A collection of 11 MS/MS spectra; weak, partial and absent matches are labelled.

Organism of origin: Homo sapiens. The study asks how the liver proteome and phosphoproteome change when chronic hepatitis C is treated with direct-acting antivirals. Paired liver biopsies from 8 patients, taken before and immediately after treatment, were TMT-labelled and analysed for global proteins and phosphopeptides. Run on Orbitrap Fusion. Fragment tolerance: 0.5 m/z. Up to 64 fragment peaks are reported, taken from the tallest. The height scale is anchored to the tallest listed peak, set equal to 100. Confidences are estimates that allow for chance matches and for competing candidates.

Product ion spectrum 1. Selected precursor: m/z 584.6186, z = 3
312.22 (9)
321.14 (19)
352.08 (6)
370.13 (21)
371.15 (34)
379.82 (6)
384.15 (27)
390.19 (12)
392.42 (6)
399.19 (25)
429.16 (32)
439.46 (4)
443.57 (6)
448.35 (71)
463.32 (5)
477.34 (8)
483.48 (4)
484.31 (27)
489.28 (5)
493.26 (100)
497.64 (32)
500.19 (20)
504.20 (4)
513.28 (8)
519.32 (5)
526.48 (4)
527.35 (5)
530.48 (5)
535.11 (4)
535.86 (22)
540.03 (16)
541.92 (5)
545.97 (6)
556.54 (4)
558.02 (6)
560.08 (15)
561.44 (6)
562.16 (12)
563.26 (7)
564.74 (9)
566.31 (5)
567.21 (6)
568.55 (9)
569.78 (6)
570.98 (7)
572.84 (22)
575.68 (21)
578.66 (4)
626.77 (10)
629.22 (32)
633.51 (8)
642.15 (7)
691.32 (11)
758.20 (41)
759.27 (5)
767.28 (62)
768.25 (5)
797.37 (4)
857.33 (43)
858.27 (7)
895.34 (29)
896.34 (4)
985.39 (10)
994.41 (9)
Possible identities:
#1 (tmt)-SSS(ph)PVQVEEEPVR (prob. 65%)
#2 (tmt)-SS(ph)SPVQVEEEPVR (prob. 20%)
#3 (tmt)-S(ph)SSPVQVEEEPVR (prob. 10%)
Positional isomers that this scan does not fully resolve.
Taxon: Homo sapiens
Peak assignments, assuming the first: y3 (371.15) | y6 2+ (379.82) | b5 2+ (384.15) | b6-H3PO4 2+ (399.19) | y7 2+ (429.16) | b6 2+ (448.35) | y8-H2O 2+ (484.31) | y8 2+ (493.26) | b7 2+ (497.64) | y4 (500.19) | b8-H3PO4 2+ (513.28) | b8 2+ (562.16) | b9 2+ (626.77) | y5 (629.22) | b10 2+ or b11-H3PO4 2+ (691.32) | y6 (758.20) | y6 iso1 (759.27) | b5 (767.28) | b5 iso1 (768.25) | b6-H3PO4 (797.37) | y7 (857.33) | y7 iso1 (858.27) | b6 (895.34) | y8 (985.39) | b7 (994.41)

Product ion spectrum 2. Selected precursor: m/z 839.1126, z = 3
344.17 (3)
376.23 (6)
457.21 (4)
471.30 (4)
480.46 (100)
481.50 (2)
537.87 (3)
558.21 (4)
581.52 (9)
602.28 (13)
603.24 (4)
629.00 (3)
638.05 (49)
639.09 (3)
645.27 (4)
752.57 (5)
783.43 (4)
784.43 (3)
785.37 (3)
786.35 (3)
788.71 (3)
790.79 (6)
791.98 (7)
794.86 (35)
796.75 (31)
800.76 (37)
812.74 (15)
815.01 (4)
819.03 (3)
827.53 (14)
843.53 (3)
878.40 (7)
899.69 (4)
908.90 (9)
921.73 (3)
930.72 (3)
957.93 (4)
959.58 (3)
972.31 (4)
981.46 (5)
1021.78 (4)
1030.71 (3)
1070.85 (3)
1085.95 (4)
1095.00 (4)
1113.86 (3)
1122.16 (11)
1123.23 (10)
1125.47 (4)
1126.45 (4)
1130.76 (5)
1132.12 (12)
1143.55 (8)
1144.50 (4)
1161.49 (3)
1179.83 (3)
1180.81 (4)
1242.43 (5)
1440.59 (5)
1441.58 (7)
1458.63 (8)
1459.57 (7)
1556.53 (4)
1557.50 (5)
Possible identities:
#1 (tmt)-NLTSSS(ph)LNDISDK(tmt)PEK(tmt) (prob. 70%)
#2 (tmt)-NLTSS(ph)SLNDISDK(tmt)PEK(tmt) (prob. 20%)
#3 (tmt)-NLTS(ph)SSLNDISDK(tmt)PEK(tmt) (prob. 5%)
Positional isomers that this scan does not fully resolve.
Taxon: Homo sapiens
Peak assignments, assuming the first: b1 (344.17) | y1 (376.23) | b2 (457.21) | y4 2+ (480.46) | y5 2+ (537.87) | b3 (558.21) | y6 2+ (581.52) | y3 (602.28) | y3 iso1 (603.24) | y7 2+ (638.05) | b4 (645.27) | y9 2+ (752.57) | y11-H3PO4 2+ (843.53) | b13-H3PO4 2+ (908.90) | y13-H3PO4 2+ (930.72) | y4 (959.58) | b8 (1126.45) | y6 (1161.49) | b11 (1441.58) | b12-H3PO4 (1458.63) | b12-H3PO4 iso1 (1459.57) | b12 (1556.53) | b12 iso1 (1557.50)

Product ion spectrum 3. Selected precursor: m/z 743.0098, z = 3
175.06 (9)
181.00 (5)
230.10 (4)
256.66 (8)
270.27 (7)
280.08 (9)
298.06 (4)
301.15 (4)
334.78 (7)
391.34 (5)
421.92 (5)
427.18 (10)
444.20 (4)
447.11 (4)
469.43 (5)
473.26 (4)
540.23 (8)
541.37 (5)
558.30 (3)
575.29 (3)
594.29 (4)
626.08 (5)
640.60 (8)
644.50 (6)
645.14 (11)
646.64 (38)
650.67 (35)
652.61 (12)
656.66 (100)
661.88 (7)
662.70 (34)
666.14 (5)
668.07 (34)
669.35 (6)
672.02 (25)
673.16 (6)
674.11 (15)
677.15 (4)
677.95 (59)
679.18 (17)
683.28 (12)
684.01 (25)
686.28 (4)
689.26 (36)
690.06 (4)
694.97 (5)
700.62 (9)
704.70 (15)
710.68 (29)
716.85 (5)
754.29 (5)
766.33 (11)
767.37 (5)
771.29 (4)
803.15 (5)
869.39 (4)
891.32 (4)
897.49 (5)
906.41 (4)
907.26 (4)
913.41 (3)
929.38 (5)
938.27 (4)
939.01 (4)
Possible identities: not identified

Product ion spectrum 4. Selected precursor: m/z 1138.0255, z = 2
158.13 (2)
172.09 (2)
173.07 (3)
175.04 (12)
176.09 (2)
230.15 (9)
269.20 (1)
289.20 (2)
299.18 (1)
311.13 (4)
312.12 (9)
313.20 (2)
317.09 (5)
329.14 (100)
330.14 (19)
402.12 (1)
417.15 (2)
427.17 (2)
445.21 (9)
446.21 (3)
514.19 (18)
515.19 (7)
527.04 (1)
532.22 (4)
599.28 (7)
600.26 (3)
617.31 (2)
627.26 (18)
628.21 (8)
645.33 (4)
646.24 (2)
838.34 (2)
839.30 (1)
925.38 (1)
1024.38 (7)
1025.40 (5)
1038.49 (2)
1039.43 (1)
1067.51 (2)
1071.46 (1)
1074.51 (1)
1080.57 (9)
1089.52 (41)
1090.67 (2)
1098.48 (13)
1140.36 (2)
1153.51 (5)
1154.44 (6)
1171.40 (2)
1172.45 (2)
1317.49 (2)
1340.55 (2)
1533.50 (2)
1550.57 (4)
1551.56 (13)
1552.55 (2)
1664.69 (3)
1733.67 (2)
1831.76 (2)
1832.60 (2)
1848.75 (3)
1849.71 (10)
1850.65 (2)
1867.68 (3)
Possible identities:
#1 (tmt)-SQSLPNS(ph)LDYTQTSDPGR (prob. 65%)
#2 (tmt)-SQSLPNSLDYTQTS(ph)DPGR (prob. 15%)
#3 (tmt)-SQSLPNSLDYT(ph)QTSDPGR (prob. 5%)
Positional isomers that this scan does not fully resolve.
Taxon: Homo sapiens
Peak assignments, assuming the first: y1 (175.04) | a1 (289.20) | y3-H2O (311.13) | y3-NH3 (312.12) | b1 (317.09) | y3 (329.14) | a2 (417.15) | b2 (445.21) | b2 iso1 (446.21) | b3-H2O or y5-NH3 (514.19) | b3 (532.22) | a4 (617.31) | b4-H2O (627.26) | b4 (645.33) | b4 iso1 (646.24) | b7-H3PO4 (925.38) | y9 (1024.38) | y9 iso1 (1025.40) | b8-H3PO4 (1038.49) | b8-H3PO4 iso1 (1039.43) | precursor-H3PO4 2+ (1089.52) | b9-H3PO4 (1153.51) | b14-H3PO4 (1733.67) | b14 (1831.76) | b14 iso1 (1832.60) | b15-H3PO4 (1848.75)

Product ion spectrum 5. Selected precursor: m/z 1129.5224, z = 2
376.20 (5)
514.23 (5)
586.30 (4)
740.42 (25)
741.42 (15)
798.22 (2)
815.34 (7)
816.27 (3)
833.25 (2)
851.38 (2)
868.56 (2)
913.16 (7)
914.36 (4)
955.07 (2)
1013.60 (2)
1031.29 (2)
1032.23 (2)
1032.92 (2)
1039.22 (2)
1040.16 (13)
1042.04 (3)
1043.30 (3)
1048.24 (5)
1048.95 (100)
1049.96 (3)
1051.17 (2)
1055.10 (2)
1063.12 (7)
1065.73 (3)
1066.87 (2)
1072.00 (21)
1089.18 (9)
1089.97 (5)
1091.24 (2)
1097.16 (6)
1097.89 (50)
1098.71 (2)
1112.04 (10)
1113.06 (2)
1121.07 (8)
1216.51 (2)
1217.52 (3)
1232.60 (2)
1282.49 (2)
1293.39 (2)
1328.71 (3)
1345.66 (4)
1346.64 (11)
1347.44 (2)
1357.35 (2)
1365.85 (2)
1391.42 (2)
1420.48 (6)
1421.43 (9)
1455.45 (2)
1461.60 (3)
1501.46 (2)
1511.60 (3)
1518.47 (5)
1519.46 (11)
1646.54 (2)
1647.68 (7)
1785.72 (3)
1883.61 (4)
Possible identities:
#1 (tmt)-SQS(ph)GEDESM(ox)NQPGPIK(tmt) (prob. 50%)
#2 (tmt)-S(ph)QSGEDESM(ox)NQPGPIK(tmt) (prob. 45%)
Positional isomers that this scan does not fully resolve.
Taxon: Homo sapiens
Peak assignments, assuming the first: y1 (376.20) | b3-H3PO4 (514.23) | y3 (586.30) | y5 (740.42) | y5 iso1 (741.42) | b5 (798.22) | b6-H3PO4 (815.34) | b6-H3PO4 iso1 (816.27) | y6-NH3 (851.38) | y6 (868.56) | b6 (913.16) | b8-H3PO4 (1031.29) | y9 (1216.51) | y10-NH3 (1328.71) | y10 (1345.66) | b11-H3PO4 (1420.48) | b11-NH3 (1501.46) | b11 (1518.47)

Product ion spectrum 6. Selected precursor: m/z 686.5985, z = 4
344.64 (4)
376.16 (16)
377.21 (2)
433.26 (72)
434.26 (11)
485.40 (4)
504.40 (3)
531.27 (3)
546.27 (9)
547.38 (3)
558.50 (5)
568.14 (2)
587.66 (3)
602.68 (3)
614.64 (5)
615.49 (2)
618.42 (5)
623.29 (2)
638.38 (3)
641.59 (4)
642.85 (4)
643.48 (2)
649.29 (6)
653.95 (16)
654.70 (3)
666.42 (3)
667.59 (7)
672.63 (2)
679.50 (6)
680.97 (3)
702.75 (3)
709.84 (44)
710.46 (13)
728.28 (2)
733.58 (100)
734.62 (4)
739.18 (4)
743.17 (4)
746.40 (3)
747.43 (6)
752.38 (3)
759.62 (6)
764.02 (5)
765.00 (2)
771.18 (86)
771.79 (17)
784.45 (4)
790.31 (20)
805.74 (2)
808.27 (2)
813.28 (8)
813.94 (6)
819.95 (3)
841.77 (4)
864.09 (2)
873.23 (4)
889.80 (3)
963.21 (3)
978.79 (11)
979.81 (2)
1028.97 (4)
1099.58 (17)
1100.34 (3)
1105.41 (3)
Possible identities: no peptide assigned

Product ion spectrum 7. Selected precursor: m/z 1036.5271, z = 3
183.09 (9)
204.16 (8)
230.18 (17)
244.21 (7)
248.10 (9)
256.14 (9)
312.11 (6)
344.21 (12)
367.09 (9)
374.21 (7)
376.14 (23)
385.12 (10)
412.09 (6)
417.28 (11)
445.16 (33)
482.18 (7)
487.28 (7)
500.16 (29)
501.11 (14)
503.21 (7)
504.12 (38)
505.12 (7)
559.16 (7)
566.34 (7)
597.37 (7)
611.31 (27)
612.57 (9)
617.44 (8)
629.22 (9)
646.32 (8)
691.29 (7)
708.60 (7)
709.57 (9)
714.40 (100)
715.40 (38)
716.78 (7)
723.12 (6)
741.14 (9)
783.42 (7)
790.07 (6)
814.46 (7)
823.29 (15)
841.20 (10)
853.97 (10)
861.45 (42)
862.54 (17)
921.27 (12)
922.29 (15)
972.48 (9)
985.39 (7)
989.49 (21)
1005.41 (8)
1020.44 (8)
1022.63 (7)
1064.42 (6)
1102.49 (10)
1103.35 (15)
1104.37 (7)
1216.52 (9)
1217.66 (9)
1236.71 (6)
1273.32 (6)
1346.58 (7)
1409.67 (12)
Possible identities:
#1 (tmt)-NTPS(ph)PDVTLGTNPGTEDIQFPIQK(tmt) (prob. 90%)
#2 (tmt)-NT(ph)PSPDVTLGTNPGTEDIQFPIQK(tmt) (prob. 10%)
Positional isomers that this scan does not fully resolve.
Calculated monoisotopic mass: 3106.5630 Da
Precursor mass error: -1.1 ppm
Taxon: Homo sapiens
Peak assignments, assuming the first: b1 (344.21) | y1 (376.14) | b6-H3PO4 2+ (412.09) | b2 (445.16) | y2-NH3 (487.28) | y2 (504.12) | y2 iso1 (505.12) | b4-H3PO4 (611.31) | y3 (617.44) | b10 2+ (646.32) | b4-H2O (691.29) | y4 (714.40) | y4 iso1 (715.40) | b6-H3PO4 (823.29) | y5 (861.45) | y5 iso1 (862.54) | b6 (921.27) | b7-H3PO4 (922.29) | y6-NH3 (972.48) | y6 (989.49) | b7 (1020.44) | y7 (1102.49) | b8-H2O (1103.35) | b9-H2O (1216.52) | y9 (1346.58)

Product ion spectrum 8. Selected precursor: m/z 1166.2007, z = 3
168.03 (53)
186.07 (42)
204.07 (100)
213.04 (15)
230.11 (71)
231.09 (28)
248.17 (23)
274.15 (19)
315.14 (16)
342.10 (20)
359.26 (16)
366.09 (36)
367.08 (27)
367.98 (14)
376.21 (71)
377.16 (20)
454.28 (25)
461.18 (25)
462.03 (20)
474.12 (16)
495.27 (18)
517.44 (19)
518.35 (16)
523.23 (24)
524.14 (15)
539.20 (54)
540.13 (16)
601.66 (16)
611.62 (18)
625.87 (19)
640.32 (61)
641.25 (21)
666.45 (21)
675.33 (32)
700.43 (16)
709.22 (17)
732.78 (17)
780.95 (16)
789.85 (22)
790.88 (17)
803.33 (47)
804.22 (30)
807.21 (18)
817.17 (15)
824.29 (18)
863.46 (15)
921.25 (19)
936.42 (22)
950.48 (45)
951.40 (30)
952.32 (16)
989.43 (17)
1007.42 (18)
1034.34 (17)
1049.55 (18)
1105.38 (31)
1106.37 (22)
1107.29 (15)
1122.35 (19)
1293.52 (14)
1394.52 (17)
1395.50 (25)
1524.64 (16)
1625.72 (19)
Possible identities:
#1 (tmt)-HSS(ph)ADNLANEM(ox)TYITETEDVFYTYK(tmt) (prob. 80%)
#2 (tmt)-HS(ph)SADNLANEM(ox)TYITETEDVFYTYK(tmt) (prob. 15%)
Positional isomers that this scan does not fully resolve.
Taxon: Homo sapiens
Peak assignments, assuming the first: y1-NH3 (359.26) | y1 (376.21) | y1 iso1 (377.16) | b2 (454.28) | b6 2+ (461.18) | b3-H3PO4 (523.23) | y2 (539.20) | y2 iso1 (540.13) | b10-H3PO4 2+ (625.87) | y3 (640.32) | y3 iso1 (641.25) | b5-H3PO4 (709.22) | b12-H2O 2+ (789.85) | y4 (803.33) | y4 iso1 (804.22) | b5 (807.21) | b6 (921.25) | b7-H3PO4 (936.42) | y5 (950.48) | y5 iso1 (951.40) | b8-H3PO4 (1007.42) | b7 (1034.34) | y6 (1049.55) | b8 (1105.38) | b8 iso1 (1106.37) | y8 (1293.52)

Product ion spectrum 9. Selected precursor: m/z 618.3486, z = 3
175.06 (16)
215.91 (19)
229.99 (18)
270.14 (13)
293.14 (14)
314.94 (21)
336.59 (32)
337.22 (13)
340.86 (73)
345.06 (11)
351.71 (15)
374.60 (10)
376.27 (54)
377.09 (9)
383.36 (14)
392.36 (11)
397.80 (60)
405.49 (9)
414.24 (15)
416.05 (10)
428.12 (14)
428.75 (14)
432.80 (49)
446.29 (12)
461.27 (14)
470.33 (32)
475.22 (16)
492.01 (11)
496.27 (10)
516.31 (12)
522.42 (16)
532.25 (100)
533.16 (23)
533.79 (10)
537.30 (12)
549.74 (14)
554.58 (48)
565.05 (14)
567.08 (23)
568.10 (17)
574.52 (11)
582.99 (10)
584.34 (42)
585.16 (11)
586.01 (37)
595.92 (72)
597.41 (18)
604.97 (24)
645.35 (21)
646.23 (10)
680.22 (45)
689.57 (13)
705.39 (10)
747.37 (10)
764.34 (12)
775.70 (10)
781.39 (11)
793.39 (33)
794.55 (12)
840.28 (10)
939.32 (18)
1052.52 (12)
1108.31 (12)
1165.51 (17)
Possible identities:
#1 (tmt)-EHALLAYT(ph)LGVK(tmt) (prob. 85%)
#2 (tmt)-EHALLAY(ph)TLGVK(tmt) (prob. 15%)
Positional isomers that this scan does not fully resolve.
Calculated monoisotopic mass: 1852.0265 Da
Precursor mass error: -1.4 ppm
Peak assignments, assuming the first: b4 2+ (340.86) | y1 (376.27) | y1 iso1 (377.09) | b6 2+ (432.80) | y6-H3PO4 2+ (446.29) | y2 (475.22) | b2 (496.27) | y3 (532.25) | y3 iso1 (533.16) | b3 (567.08) | precursor-H3PO4 3+ (586.01) | b8-H2O 2+ (595.92) | b8 2+ (604.97) | y4 (645.35) | y4 iso1 (646.23) | b4 (680.22) | b5 (793.39) | b5 iso1 (794.55)

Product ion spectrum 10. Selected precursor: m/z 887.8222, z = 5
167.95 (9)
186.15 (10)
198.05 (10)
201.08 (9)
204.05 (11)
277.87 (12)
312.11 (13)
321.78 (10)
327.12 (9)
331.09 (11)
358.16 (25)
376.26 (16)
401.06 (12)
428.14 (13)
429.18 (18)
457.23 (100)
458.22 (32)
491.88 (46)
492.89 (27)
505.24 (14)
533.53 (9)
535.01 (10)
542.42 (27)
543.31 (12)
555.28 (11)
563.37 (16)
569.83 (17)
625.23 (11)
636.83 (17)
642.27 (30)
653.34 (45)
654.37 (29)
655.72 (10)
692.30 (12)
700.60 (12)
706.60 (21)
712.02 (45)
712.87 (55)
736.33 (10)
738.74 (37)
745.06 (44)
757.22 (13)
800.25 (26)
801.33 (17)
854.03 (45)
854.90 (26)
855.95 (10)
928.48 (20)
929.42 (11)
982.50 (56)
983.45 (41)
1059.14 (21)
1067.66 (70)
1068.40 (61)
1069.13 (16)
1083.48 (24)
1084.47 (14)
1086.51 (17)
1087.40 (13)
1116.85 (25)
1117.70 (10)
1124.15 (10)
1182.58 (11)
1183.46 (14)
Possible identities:
#1 (tmt)-QVPVM(ox)QGTGM(ox)QGASIQGGSQPGGFS(ph)PGQNQVTPQDHEK(tmt) (prob. 65%)
#2 (tmt)-QVPVM(ox)QGTGM(ox)QGAS(ph)IQGGSQPGGFSPGQNQVTPQDHEK(tmt) (prob. 15%)
#3 (tmt)-QVPVM(ox)QGTGM(ox)QGASIQGGS(ph)QPGGFSPGQNQVTPQDHEK(tmt) (prob. 10%)
#4 (tmt)-QVPVM(ox)QGT(ph)GM(ox)QGASIQGGSQPGGFSPGQNQVTPQDHEK(tmt) (prob. 5%)
Positional isomers that this scan does not fully resolve.
Taxon: Homo sapiens
Peak assignments, assuming the first: y3 2+ (321.78) | b1 (358.16) | y1 (376.26) | a2 (429.18) | b2 (457.23) | b2 iso1 (458.22) | y6 2+ (491.88) | y2 (505.24) | y7 2+ (542.42) | y3 (642.27) | b4 (653.34) | y10 2+ (712.87) | y4 (757.22) | y13 2+ (854.03) | b6 (928.48) | b6 iso1 (929.42) | y6 (982.50) | y6 iso1 (983.45) | y18-H3PO4 2+ (1067.66) | y17 2+ or b8-H2O (1068.40) | y7 (1083.48) | y7 iso1 (1084.47) | b8 (1086.51) | b8 iso1 (1087.40) | y8 (1182.58)

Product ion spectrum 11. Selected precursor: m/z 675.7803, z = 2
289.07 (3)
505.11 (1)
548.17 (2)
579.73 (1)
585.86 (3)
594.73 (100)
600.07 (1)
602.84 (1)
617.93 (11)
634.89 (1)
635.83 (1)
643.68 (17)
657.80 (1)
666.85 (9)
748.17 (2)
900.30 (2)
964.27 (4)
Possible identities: unassigned